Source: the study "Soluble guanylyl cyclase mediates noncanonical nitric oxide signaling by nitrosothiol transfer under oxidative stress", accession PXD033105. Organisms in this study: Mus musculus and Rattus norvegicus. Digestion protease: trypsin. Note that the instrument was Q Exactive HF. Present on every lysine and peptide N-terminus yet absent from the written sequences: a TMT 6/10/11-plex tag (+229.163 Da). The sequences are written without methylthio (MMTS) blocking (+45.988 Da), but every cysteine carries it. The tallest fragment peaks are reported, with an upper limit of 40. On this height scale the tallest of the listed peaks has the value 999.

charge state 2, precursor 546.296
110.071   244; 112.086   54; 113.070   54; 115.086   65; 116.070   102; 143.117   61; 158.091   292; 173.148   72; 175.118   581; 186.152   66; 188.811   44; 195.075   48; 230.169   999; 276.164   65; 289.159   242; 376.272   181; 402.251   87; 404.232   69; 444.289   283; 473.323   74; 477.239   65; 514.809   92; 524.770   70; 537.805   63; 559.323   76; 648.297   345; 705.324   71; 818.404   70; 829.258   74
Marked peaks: y1 +R = 175.12 | y4 +GIV = 444.29 | y5 +D = 559.32 | b2 +SS = 404.23 | b4 +ED = 648.30 | b5 +G = 705.32 | b6 +I = 818.40 | y1-NH3 = 158.09 | imm. R-NH3 = 112.09 | tag ion = 230.17
Suggested sequence: SSEDGIVR 99%
Calculated monoisotopic mass: 1090.5821 Da
Backbone bonds with an ion: 6 of 7
Taxon: Rattus norvegicus
Residues the ladder does not order: S1-S2